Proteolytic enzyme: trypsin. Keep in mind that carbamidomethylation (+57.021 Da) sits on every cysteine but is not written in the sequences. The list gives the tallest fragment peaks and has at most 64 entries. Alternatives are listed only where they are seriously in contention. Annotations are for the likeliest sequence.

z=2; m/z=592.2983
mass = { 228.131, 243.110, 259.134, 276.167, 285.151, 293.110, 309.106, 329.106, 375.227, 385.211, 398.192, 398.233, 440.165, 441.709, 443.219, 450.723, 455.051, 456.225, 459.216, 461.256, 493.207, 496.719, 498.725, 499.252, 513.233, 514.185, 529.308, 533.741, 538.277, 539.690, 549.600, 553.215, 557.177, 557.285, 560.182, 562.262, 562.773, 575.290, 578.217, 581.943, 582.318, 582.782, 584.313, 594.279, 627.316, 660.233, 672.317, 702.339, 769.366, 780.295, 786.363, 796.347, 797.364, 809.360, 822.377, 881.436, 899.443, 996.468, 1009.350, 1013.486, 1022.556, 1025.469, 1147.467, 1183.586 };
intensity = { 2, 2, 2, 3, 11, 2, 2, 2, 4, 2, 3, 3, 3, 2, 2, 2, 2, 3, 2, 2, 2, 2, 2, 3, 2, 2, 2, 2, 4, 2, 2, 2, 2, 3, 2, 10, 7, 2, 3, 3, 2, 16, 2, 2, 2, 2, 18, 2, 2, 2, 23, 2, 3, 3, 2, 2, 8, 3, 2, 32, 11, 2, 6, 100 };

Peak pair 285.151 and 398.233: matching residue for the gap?
Observed 113.082, residue mass 113.084, matched to leucine or isoleucine (L/I).

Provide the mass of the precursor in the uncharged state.
1182.582 Da, the result of (m/z minus 1.00728) times 2.

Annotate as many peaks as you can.
259.134 y(2)-NH3, 276.167 y(2), 285.151 b(3), 375.227 y(3), 398.233 b(4), 441.709 y(7)-NH3^2, 498.725 y(8)-NH3^2, 672.317 b(6), 786.363 y(6), 809.360 b(7), 881.436 y(7)-H2O, 899.443 y(7), 996.468 y(8)-NH3, 1013.486 y(8), 1183.586 p

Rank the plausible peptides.
AVNINCHVTR (firm)

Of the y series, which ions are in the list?
y2, y3, y6, y7 and y8.

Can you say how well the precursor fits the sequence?
theoretical_mz=592.3037; error=-9.1 ppm.

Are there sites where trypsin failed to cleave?
No missed cleavages.